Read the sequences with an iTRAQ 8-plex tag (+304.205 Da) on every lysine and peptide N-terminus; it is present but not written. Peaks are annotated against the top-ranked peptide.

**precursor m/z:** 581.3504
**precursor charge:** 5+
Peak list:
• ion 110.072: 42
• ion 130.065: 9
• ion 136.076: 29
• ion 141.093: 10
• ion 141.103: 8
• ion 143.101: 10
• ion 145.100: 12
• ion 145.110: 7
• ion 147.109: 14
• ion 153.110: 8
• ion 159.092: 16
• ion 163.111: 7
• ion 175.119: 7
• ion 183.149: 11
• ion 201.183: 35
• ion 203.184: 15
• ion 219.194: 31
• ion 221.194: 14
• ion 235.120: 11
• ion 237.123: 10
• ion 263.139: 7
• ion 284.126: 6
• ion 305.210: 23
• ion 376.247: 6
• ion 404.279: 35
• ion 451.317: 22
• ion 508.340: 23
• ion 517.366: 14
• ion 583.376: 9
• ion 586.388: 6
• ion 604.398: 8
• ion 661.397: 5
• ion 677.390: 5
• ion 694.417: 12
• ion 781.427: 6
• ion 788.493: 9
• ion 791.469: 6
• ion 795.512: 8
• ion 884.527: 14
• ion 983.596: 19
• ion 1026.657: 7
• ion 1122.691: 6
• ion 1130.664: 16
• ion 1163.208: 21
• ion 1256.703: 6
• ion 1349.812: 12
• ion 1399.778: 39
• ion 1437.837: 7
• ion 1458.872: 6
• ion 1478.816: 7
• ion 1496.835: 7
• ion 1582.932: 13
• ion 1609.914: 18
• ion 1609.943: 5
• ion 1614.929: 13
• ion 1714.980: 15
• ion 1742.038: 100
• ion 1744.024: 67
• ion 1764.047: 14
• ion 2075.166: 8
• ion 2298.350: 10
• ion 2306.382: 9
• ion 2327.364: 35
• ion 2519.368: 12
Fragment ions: 159.092 immonium W | 305.210 intact tag | 404.279 b1 | 451.317 y1 | 508.340 y2 | 517.366 b2 | 586.388 b3-H2O | 604.398 b3 | 677.390 y3-NH3 | 694.417 y3
Shortlist:
- VLSPADKTN(deam)VKAAWGK (0.70)
Neutral mass: 2901.716 Da

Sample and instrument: The sample under study is from Homo sapiens. The sample: material: wound scraping; clinical group: neuropathic diabetic foot ulcer. Protease: trypsin. Instrument used: Q Exactive. Charge deconvolution was applied to those fragments whose charge was readable.